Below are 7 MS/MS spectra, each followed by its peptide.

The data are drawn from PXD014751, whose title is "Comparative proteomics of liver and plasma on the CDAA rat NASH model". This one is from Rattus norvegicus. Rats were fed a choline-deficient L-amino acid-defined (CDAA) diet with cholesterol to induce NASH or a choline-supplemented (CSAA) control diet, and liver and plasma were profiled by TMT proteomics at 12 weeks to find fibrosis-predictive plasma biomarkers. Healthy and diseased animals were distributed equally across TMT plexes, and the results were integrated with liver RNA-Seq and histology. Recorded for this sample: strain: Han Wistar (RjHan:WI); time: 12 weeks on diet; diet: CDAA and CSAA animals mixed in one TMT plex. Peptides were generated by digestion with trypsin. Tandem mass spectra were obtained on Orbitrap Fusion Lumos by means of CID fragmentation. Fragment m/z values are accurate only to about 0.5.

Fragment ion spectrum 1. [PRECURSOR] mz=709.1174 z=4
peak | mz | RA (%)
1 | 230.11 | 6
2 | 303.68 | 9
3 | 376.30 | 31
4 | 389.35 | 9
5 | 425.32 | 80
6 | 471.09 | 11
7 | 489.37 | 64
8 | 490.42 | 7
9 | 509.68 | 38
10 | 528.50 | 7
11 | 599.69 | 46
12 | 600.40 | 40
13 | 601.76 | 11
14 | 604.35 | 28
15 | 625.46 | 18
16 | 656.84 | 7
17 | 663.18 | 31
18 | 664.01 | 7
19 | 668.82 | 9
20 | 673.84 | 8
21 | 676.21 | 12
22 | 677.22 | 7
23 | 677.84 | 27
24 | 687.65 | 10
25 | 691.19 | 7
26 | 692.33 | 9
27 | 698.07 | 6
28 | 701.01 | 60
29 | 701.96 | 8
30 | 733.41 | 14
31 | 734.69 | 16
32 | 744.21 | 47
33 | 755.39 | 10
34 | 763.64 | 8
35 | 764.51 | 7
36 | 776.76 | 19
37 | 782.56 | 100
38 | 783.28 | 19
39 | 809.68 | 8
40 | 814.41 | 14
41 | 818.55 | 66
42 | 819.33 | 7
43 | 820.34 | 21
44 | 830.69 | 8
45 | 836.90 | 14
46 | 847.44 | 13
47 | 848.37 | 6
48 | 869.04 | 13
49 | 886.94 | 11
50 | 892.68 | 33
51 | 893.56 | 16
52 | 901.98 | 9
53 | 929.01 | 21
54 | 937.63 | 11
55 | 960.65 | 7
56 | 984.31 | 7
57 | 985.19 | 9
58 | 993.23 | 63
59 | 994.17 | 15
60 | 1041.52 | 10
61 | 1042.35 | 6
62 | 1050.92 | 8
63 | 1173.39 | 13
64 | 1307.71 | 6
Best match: [+229.1629]-GYRQDAYDGRDYIALNEDLK[+229.1629]
Certainty: 0.99
Calculated mass: 2832.4448 Da | Share of listed intensity explained: 65% | Bond coverage: 11 of 19 | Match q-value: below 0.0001
Peaks accounted for: 376.30 -> y1; 489.37 -> y2; 604.35 -> y3; 733.41 -> y4; 847.44 -> y5; 960.65 -> y6; 1307.71 -> y9; 818.55 -> y12^2; 993.23 -> y15^2; 303.68 -> b3^2; 425.32 -> b5^2; 599.69 -> b8^2; 509.68 -> b11^3; 901.98 -> b13^2; 601.76 -> b13^3; 937.63 -> b14^2; 625.46 -> b14^3; 663.18 -> b15^3; 744.21 -> b17^3; 1173.39 -> b18^2; 782.56 -> b18^3; 820.34 -> b19^3; 809.68 -> y12-18^2; 985.19 -> b15-18^2; 701.01 -> y16^3 or b16^3; 1050.92 -> y16^2 or b16^2; 490.42 -> y2 iso1; 848.37 -> y5 iso1

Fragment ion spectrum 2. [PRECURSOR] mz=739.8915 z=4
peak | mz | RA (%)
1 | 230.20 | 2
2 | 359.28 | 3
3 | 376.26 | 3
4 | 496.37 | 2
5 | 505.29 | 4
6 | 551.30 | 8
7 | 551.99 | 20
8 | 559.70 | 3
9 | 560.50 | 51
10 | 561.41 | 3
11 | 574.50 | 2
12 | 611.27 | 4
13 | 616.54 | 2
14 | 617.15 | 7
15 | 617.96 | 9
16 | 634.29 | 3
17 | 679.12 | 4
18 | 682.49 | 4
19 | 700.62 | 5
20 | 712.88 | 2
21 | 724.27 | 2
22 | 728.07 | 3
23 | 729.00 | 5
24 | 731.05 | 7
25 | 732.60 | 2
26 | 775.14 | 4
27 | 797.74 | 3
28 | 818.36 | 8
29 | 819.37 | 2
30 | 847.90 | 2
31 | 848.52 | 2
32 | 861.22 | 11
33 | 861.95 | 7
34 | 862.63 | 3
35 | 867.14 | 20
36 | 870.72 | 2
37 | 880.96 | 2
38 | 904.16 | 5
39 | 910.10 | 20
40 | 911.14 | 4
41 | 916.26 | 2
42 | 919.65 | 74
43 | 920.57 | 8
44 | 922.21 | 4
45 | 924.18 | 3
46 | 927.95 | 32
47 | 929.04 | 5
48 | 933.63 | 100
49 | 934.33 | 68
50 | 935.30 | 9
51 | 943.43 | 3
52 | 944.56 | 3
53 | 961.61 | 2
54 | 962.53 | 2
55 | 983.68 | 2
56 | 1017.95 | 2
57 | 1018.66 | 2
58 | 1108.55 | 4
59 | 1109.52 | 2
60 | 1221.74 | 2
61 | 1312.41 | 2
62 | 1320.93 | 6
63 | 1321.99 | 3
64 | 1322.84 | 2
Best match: [+229.1629]-EGSGSSSTGEQK[+229.1629]EDQK[+229.1629]EEK[+229.1629]
Certainty: 0.99
Calculated mass: 2955.5444 Da | Share of listed intensity explained: 31% | Bond coverage: 9 of 18 | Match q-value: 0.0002 | Protein match: Stress-70 protein, mitochondrial (Hspa9, P48721) | Protein's organism: Rattus norvegicus
Peaks accounted for: 376.26 -> y1; 505.29 -> y2; 634.29 -> y3; 496.37 -> y4^2; 617.96 -> y6^2; 682.49 -> y7^2; 867.14 -> y18^3; 1108.55 -> b10; 797.74 -> b12^2; 861.95 -> b13^2; 919.65 -> b14^2; 983.68 -> b15^2; 560.50 -> b4 or y5^2; 1109.52 -> b10 iso1

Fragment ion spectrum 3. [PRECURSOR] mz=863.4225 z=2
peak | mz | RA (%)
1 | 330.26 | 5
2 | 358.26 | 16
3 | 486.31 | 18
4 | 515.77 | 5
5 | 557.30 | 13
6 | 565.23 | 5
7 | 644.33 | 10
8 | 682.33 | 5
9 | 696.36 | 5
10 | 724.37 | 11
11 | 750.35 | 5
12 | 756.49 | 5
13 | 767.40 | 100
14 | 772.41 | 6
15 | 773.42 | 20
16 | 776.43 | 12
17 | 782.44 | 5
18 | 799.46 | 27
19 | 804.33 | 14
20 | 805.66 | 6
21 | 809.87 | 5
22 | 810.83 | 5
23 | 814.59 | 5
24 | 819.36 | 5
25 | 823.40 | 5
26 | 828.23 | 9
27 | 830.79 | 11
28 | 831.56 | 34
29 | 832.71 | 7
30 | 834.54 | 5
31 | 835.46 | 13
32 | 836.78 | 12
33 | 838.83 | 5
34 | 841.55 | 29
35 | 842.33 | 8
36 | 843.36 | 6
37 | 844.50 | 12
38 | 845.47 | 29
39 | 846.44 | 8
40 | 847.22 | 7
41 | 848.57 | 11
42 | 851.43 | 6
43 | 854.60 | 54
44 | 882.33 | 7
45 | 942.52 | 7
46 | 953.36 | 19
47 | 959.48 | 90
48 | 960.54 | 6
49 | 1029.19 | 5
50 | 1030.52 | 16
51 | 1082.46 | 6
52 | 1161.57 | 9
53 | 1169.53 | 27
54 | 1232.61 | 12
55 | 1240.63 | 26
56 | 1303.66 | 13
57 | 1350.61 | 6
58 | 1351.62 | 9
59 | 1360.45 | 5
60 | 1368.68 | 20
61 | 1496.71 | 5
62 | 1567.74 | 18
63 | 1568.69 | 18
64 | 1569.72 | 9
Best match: [+229.1629]-QQASEADAMAATFR
Certainty: 0.99
Calculated mass: 1724.8355 Da | Share of listed intensity explained: 59% | Bond coverage: 11 of 13 | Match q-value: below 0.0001 | Protein match: Galactose-1-phosphate uridylyltransferase (Galt, P43424) | Protein's organism: Rattus norvegicus
Peaks accounted for: 565.23 -> y5; 696.36 -> y6; 767.40 -> y7; 882.33 -> y8; 953.36 -> y9; 1082.46 -> y10; 1169.53 -> y11; 1240.63 -> y12; 1368.68 -> y13; 358.26 -> b1; 486.31 -> b2; 557.30 -> b3; 644.33 -> b4; 773.42 -> b5; 844.50 -> b6; 959.48 -> b7; 1030.52 -> b8; 1161.57 -> b9; 1232.61 -> b10; 1303.66 -> b11; 750.35 -> y7-17; 1350.61 -> y13-18; 1351.62 -> y13-17; 756.49 -> b5-17; 942.52 -> b7-17; 330.26 -> a1; 854.60 -> prec-18^2; 960.54 -> b7 iso1

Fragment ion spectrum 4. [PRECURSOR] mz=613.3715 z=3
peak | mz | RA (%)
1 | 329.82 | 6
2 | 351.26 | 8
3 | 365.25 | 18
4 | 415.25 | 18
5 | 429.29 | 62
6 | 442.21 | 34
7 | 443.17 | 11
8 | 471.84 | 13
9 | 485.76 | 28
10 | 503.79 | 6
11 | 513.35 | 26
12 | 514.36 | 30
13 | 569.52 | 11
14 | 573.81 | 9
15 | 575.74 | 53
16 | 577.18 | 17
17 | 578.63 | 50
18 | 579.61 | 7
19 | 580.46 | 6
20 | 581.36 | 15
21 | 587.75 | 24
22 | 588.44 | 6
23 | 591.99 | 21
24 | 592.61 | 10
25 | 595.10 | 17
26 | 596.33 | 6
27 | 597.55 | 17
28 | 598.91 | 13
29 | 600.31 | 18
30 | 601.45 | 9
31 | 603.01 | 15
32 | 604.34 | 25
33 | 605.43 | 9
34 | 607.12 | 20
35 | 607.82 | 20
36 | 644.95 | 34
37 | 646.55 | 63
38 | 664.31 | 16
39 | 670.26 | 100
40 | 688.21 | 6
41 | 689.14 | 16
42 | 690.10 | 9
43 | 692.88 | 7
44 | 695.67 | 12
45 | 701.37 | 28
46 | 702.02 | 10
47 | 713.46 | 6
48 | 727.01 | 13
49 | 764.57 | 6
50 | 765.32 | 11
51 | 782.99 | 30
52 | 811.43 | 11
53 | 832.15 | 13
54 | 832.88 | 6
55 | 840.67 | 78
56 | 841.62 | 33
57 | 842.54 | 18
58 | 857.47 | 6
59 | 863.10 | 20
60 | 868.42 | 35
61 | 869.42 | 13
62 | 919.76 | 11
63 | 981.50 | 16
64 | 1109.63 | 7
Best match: [+229.1629]-K[+229.1629]AAQLGFGGIYVR
Certainty: 0.99
Calculated mass: 1837.0980 Da | Share of listed intensity explained: 30% | Bond coverage: 9 of 12 | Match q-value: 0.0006
Peaks accounted for: 664.31 -> y6; 811.43 -> y7; 868.42 -> y8; 981.50 -> y9; 1109.63 -> y10; 329.82 -> b2^2; 857.47 -> b4; 429.29 -> b4^2; 514.36 -> b6^2; 644.95 -> b9^2; 782.99 -> b11^2; 832.88 -> b12^2; 840.67 -> b4-17; 841.62 -> b4-17 iso1; 869.42 -> y8 iso1

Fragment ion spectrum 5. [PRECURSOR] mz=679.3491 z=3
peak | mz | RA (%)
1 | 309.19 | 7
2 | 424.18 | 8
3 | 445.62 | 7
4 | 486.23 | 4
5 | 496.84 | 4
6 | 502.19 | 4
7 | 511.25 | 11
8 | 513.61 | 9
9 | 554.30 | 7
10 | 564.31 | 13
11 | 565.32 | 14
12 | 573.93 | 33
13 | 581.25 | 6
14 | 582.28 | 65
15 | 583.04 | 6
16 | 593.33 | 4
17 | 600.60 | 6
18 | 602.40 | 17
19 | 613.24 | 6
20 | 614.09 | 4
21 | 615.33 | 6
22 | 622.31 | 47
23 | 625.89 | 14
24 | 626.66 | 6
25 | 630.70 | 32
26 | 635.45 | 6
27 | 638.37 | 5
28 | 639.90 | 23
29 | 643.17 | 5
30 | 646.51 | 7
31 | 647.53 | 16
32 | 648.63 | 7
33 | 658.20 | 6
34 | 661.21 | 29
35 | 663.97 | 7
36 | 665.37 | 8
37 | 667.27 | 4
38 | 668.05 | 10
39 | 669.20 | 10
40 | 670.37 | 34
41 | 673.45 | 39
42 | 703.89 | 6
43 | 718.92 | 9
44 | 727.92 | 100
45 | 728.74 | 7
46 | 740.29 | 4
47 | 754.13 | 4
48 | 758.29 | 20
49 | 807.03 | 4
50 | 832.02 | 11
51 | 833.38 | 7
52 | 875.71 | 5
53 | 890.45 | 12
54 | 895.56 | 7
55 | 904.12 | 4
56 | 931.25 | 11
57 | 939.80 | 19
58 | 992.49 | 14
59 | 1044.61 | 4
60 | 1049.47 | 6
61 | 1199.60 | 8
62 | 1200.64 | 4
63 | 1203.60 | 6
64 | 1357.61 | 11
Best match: [+229.1629]-GHSAPPGGPGPHQQQAGAR
Certainty: 0.99
Calculated mass: 2035.0299 Da | Share of listed intensity explained: 58% | Bond coverage: 15 of 18 | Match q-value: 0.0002 | Protein match: Similar to RIKEN cDNA 2010107G23 (Predicted), isoform CRA_a (Fam241b, F7EPJ6) | Protein's organism: Rattus norvegicus
Peaks accounted for: 502.19 -> y5; 758.29 -> y7; 895.56 -> y8; 992.49 -> y9; 496.84 -> y9^2; 1049.47 -> y10; 573.93 -> y11^2; 1203.60 -> y12; 602.40 -> y12^2; 630.70 -> y13^2; 1357.61 -> y14; 727.92 -> y15^2; 807.03 -> y17^2; 424.18 -> b2; 511.25 -> b3; 582.28 -> b4; 833.38 -> b7; 890.45 -> b8; 1044.61 -> b10; 639.90 -> b12^2; 703.89 -> b13^2; 832.02 -> b15^2; 931.25 -> b18^2; 613.24 -> y6-17; 740.29 -> y7-18; 564.31 -> b4-18; 554.30 -> a4; 673.45 -> prec-18^3

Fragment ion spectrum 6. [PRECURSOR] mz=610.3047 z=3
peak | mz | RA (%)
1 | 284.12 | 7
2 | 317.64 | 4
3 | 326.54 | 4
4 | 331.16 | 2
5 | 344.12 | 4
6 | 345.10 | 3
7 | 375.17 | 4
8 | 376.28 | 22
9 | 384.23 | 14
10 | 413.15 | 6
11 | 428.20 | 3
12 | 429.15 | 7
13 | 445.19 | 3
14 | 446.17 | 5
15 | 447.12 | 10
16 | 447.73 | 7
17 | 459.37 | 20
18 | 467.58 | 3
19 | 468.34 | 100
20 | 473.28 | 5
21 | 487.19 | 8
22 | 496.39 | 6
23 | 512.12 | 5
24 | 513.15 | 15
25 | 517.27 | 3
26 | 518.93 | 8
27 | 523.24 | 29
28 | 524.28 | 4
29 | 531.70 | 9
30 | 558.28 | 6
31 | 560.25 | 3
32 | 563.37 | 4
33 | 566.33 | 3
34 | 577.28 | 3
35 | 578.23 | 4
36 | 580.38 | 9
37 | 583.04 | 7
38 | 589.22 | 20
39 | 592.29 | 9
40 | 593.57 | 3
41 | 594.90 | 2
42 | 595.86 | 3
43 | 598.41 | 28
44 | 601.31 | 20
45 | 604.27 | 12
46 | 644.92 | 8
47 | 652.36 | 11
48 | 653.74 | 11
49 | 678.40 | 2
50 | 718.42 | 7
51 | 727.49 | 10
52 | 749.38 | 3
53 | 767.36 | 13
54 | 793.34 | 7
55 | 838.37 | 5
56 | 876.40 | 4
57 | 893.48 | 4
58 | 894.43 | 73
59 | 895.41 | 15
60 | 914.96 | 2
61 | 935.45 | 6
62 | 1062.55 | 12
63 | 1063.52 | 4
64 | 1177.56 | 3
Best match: [+229.1629]-AYVDDTPADEM[+15.9949]K[+229.1629]
Certainty: 0.99
Calculated mass: 1827.8966 Da | Share of listed intensity explained: 67% | Bond coverage: 9 of 11 | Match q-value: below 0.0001
Peaks accounted for: 376.28 -> y1; 523.24 -> y2; 652.36 -> y3; 767.36 -> y4; 384.23 -> y4^2; 838.37 -> y5; 935.45 -> y6; 468.34 -> y6^2; 518.93 -> y7^2; 563.37 -> b3; 678.40 -> b4; 793.34 -> b5; 894.43 -> b6; 447.73 -> b6^2; 496.39 -> b7^2; 1062.55 -> b8; 531.70 -> b8^2; 1177.56 -> b9; 589.22 -> b9^2; 653.74 -> b10^2; 727.49 -> b11^2; 749.38 -> y4-18; 459.37 -> y6-18^2; 876.40 -> b6-18; 580.38 -> b9-18^2; 604.27 -> prec-18^3; 524.28 -> y2 iso1; 895.41 -> b6 iso1; 1063.52 -> b8 iso1

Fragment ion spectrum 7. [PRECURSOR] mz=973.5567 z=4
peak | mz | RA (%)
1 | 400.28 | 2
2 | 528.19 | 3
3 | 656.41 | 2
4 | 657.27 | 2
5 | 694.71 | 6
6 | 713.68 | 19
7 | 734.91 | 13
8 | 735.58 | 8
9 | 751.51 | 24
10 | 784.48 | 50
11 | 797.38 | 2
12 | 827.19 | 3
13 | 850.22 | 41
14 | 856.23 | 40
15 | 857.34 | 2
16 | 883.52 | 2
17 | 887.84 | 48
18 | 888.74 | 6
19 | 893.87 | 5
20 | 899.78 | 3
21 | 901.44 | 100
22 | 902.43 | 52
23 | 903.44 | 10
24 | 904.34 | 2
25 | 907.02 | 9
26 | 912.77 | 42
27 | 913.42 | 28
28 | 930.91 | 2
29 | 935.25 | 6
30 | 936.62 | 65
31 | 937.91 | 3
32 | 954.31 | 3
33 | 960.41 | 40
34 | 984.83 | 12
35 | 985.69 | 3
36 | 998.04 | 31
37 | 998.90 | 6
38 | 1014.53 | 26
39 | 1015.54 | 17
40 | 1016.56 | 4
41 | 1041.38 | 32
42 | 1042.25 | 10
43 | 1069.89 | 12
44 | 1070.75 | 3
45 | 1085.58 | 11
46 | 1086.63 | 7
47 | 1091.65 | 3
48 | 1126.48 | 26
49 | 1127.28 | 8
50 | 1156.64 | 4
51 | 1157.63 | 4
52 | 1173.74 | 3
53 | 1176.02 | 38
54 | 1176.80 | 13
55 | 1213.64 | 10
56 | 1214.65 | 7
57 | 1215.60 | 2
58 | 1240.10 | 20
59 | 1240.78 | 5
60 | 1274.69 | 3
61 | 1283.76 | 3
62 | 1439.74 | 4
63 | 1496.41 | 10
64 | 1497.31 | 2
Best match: [+229.1629]-GIFPPQLEK[+229.1629]PTMAVIGLVQSLGAAIPTTDLQAR
Certainty: 0.90
Calculated mass: 3890.2109 Da | Share of listed intensity explained: 41% | Bond coverage: 15 of 32 | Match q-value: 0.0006 | Protein match: Flavin-containing monooxygenase 3 (Fmo3, Q9EQ76) | Protein's organism: Rattus norvegicus
Peaks accounted for: 901.44 -> y8; 1014.53 -> y9; 1085.58 -> y10; 1156.64 -> y11; 1213.64 -> y12; 400.28 -> b2; 734.91 -> b9^2; 899.78 -> b12^2; 935.25 -> b13^2; 984.83 -> b14^2; 1041.38 -> b15^2; 1069.89 -> b16^2; 1126.48 -> b17^2; 1176.02 -> b18^2; 1240.10 -> b19^2; 883.52 -> y8-18; 902.43 -> y8 iso1; 1015.54 -> y9 iso1; 1086.63 -> y10 iso1; 1157.63 -> y11 iso1; 1214.65 -> y12 iso1